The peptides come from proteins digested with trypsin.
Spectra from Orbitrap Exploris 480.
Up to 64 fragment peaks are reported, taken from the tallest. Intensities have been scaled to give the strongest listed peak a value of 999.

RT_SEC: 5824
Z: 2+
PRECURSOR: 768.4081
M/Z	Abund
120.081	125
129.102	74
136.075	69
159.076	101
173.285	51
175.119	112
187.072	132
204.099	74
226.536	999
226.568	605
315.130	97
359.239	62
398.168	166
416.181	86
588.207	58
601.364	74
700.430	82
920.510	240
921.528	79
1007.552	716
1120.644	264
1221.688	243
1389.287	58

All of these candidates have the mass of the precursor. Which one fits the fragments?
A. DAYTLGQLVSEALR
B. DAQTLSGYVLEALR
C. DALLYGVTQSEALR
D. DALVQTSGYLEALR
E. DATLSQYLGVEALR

Choice B (DAQTLSGYVLEALR). b and y ions that find a matching peak: 3 for A, 11 for B, 3 for C, 4 for D and 4 for E.

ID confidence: 99%
Peak annotations: 136.08 is immonium Y, 159.08 is a2, 175.12 is y1, 187.07 is b2, 315.13 is b3, 359.24 is y3, 398.17 is b4-H2O, 416.18 is b4, 601.36 is y5, 700.43 is y6, 920.51 is y8, 1007.55 is y9, 1120.64 is y10, 1221.69 is y11